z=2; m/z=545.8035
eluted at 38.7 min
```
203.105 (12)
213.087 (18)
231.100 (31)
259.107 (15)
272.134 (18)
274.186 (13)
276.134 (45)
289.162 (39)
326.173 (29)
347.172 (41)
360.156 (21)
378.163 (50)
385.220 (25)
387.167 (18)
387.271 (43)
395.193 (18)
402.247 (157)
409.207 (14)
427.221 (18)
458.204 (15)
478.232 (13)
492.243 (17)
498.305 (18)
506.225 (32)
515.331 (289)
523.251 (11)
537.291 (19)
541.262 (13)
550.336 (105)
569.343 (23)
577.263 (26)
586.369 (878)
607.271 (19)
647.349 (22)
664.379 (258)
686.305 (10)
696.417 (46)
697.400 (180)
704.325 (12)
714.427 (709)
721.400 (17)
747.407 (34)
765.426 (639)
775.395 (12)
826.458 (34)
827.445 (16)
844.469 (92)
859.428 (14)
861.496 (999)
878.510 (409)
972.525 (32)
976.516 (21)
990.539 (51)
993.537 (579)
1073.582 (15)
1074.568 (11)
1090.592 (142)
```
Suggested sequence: PDITNYIVR
Match confidence: near certain
PTMs: none | Precursor error: +9.7 ppm | Share of listed intensity explained: 37% | Bond coverage: 7 of 8 | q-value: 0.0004 | Termini: one end was not made by the enzyme | Residues whose order the peaks leave open: V8-R9
Interpreted peaks:
274.186: y2
387.271: y3
550.336: y4
664.379: y5
765.426: y6
878.510: y7
993.537: y8
213.087: b2
326.173: b3
427.221: b4
541.262: b5
704.325: b6
647.349: y5-NH3
976.516: y8-NH3
409.207: b4-H2O
523.251: b5-H2O
537.291: p-NH3^2
1090.592: p
492.243: int(ITNY)

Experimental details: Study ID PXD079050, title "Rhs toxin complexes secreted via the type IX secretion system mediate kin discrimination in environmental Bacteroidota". Species sampled: Chryseobacterium nematophagum. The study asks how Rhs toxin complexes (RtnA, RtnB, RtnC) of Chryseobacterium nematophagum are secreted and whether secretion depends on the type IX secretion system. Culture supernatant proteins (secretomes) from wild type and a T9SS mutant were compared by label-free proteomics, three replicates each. Proteolysis was carried out with trypsin. Acquired on timsTOF HT.